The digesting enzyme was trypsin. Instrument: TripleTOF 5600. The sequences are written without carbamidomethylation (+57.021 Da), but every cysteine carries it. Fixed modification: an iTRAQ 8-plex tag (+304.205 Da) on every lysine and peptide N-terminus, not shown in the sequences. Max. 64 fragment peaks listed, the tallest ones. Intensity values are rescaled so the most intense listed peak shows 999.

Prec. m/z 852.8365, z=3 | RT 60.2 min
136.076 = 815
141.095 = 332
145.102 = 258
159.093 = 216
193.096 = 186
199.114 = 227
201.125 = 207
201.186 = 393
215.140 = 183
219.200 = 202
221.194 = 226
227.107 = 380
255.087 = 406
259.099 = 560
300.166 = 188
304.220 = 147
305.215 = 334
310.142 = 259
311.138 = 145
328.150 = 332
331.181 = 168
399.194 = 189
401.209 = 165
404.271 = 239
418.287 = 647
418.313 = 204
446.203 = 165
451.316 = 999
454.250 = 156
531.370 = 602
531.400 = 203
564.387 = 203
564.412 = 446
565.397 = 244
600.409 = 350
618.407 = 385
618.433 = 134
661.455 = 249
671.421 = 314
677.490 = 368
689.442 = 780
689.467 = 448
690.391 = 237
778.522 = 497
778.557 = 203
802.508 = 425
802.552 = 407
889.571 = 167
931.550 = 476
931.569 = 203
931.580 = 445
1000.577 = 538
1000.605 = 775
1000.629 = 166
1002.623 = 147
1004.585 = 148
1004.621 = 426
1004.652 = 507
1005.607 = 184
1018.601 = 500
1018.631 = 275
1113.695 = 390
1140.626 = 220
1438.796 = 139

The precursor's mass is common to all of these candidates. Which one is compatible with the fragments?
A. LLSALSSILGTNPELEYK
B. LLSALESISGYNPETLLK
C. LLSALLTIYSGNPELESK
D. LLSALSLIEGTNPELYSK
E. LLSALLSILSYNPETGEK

Option: B; peptide: LLSALESISGYNPETLLK. Number of matched b and y ions: 4 for A, 9 for B, 3 for C, 4 for D and 3 for E.

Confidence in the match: 99%
Explained peaks: 136.076 -> immonium Y, 328.150 -> internal-PET, 418.287 -> b1, 451.316 -> y1, 531.370 -> b2, 564.387 -> y2, 600.409 -> b3-H2O, 618.407 -> b3, 671.421 -> b4-H2O, 677.490 -> y3, 689.442 -> b4, 778.522 -> y4, 889.571 -> y5-H2O, 931.580 -> b6, 1000.605 -> b7-H2O, 1004.621 -> y6, 1018.601 -> b7, 1438.796 -> b11